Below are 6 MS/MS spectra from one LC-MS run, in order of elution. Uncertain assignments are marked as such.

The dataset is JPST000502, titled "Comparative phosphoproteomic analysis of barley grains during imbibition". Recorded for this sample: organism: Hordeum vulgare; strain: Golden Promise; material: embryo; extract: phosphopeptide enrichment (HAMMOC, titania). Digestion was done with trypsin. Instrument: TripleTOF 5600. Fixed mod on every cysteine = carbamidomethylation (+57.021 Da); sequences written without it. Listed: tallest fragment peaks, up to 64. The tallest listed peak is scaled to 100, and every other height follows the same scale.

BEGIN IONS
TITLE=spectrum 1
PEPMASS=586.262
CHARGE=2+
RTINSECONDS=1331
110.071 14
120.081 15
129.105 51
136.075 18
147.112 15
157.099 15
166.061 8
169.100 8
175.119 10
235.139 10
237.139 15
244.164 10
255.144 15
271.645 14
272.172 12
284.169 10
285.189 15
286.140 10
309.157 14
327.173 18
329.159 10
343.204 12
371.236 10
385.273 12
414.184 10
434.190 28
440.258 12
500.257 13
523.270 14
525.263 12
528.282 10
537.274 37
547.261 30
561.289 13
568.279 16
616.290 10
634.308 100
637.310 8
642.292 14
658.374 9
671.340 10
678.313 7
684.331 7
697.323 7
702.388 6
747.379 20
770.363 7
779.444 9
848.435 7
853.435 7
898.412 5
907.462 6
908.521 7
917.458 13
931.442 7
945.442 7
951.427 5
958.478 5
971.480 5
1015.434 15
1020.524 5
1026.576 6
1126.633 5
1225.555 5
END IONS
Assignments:
a2	129.105
y1	147.112
b2	157.099
int. LGD	286.140
y4	434.190
b5-H3PO4	440.258
precursor-H3PO4++	537.274
y5	547.261
y6-H2O	616.290
y6	634.308
y7	747.379
y8	848.435
y9-H3PO4	917.458
y9	1015.434
Likeliest peptide: GVS(ph)TISLGDDK
Estimated confidence: 0.90

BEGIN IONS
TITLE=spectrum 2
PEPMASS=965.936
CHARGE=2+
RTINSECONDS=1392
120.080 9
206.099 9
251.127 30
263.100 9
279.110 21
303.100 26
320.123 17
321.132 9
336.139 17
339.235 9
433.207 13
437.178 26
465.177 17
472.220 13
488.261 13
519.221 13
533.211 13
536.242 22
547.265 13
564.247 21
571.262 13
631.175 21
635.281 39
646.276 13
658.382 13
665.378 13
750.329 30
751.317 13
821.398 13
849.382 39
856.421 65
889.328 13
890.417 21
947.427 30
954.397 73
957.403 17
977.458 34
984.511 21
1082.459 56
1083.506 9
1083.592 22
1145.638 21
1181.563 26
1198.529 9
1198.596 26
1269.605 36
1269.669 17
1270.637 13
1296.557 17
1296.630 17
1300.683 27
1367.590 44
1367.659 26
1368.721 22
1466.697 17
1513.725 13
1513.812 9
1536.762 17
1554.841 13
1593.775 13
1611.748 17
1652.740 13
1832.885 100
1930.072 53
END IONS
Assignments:
immonium F	120.080
y2	320.123
b3	336.139
int. FGEV	433.207
b4	465.177
b5	564.247
y5	631.175
b6	635.281
y6-H3PO4	646.276
b8	849.382
y8-H3PO4	856.421
b16-H2O++	890.417
y8	954.397
b9	977.458
y9-H3PO4	984.511
y10-H3PO4	1083.592
y10	1181.563
y11-H3PO4	1198.596
y12-H3PO4	1269.669
b12	1300.683
y13-H3PO4	1368.721
y13	1466.697
b15	1611.748
y15	1652.740
Likeliest peptide: MFGEVADVKPLLS(ph)GSWD
Estimated confidence: 0.75
Runners-up: MFGEVADVKPLLSGS(ph)WD [0.20]
The peaks do not settle the modification site.

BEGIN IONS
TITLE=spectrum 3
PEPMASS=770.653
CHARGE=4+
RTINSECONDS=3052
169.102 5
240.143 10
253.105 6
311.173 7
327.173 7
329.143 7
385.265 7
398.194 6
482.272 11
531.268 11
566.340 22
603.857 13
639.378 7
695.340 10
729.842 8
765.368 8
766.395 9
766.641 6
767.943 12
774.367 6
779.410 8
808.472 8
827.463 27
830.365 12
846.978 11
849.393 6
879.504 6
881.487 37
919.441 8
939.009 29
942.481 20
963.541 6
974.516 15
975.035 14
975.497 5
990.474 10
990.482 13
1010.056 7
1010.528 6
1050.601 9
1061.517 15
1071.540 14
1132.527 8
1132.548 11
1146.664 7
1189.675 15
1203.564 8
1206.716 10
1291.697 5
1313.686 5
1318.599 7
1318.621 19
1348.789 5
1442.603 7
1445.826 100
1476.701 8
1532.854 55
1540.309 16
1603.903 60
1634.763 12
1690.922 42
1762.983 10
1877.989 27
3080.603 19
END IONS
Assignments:
int. AAPA	311.173
b11-H3PO4++	482.272
b11++	531.268
b6-H3PO4	566.340
y13++	603.857
y14++	639.378
b15++	695.340
b16-H2O++	729.842
b17-H2O++	765.368
precursor-NH3++++	766.395
precursor-NH3++++ isotope	766.641
b17++	774.367
y8-NH3	808.472
y9-NH3	879.504
y20++	881.487
b9	919.441
y21++	939.009
b11-H3PO4	963.541
y22++	974.516
b10	990.474
y23++	1010.056
b11	1061.517
b12	1132.548
y13-NH3	1189.675
y13	1206.716
b15-H3PO4	1291.697
b14	1318.621
y15	1348.789
y16	1445.826
b16	1476.701
y17	1532.854
y18	1603.903
b18	1634.763
y19	1690.922
Likeliest peptide: LGLRGS(ph)PSAAAAADASASPAAPAAAAGGLGRPLR
Estimated confidence: 0.85

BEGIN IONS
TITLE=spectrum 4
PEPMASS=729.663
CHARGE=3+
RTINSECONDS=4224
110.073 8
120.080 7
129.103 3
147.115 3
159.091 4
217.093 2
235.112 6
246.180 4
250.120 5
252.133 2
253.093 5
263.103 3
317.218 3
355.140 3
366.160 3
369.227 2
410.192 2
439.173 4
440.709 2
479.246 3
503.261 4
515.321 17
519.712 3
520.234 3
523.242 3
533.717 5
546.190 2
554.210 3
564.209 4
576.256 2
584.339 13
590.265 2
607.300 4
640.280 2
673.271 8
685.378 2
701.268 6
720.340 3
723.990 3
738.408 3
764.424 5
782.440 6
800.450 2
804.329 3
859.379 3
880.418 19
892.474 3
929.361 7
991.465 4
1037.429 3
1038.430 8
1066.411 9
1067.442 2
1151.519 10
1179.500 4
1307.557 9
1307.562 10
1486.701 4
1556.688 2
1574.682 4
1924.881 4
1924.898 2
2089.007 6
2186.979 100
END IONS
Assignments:
immonium H	110.073
immonium F	120.080
y1-H2O	129.103
y1	147.115
immonium W	159.091
a2	235.112
y2	246.180
int. DH	253.093
b2	263.103
y3	317.218
int. HPM	366.160
int. WDH	439.173
y8++	440.709
int. PMHL	479.246
y5	515.321
b8++	533.717
b4-H2O	546.190
b4	564.209
y6-H3PO4	584.339
b9++	590.265
int. PMHLQ	607.300
a5	673.271
y7-H3PO4	685.378
b5	701.268
precursor-NH3+++	723.990
y8-H3PO4	782.440
y8	880.418
b7	929.361
y9-NH3	991.465
a8	1038.430
b8	1066.411
b9	1179.500
b10	1307.562
y13	1486.701
b13-H3PO4	1574.682
y16	1924.881
precursor	2186.979
Likeliest peptide: FDWDHPMHLQPTS(ph)PTAVK
Estimated confidence: 0.95

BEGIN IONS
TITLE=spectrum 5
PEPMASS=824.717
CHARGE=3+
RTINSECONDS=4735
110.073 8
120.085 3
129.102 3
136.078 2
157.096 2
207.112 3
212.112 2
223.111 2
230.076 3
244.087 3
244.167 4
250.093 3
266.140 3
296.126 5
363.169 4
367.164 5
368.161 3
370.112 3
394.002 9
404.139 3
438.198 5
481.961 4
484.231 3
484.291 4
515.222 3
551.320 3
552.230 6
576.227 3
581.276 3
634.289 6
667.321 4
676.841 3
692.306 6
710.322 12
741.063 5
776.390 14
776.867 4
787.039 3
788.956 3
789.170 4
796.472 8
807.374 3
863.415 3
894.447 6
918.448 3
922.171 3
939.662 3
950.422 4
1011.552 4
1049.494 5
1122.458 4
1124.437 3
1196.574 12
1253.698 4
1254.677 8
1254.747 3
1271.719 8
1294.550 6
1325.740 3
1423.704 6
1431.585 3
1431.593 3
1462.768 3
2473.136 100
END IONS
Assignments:
immonium H	110.073
y1-H2O	129.102
b3	230.076
y2	244.167
b5	404.139
b11-H2O++	552.230
y4	581.276
y5-H2O	692.306
y5	710.322
y7-H3PO4	796.472
y7	894.447
y12-H3PO4	1253.698
Likeliest peptide: DGGSSFSFQHAPGGFVALERT(ph)PK
Estimated confidence: 0.90

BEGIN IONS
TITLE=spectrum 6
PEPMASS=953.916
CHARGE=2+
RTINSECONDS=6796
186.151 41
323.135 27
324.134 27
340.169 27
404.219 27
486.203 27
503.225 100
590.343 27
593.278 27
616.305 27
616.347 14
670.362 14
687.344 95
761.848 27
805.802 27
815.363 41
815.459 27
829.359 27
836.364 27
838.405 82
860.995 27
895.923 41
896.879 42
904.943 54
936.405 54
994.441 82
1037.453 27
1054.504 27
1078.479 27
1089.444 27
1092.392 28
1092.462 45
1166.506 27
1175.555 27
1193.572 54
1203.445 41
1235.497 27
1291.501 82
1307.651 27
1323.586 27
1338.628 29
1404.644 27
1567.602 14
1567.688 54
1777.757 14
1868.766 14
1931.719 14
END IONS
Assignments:
b3-NH3	323.135
y3	404.219
b4-NH3	486.203
b4	503.225
b5	616.305
b6	687.344
y7	838.405
precursor-H3PO4++	904.943
y9-H3PO4	994.441
b10	1166.506
y11-H3PO4	1193.572
y10-NH3	1203.445
b11-H2O	1235.497
y13	1567.688
Likeliest peptide: NPQYIAQSS(ph)PSYSQTR
Estimated confidence: 0.65
Runners-up: NPQYIAQS(ph)SPSYSQTR [0.30]
The peaks do not settle the modification site.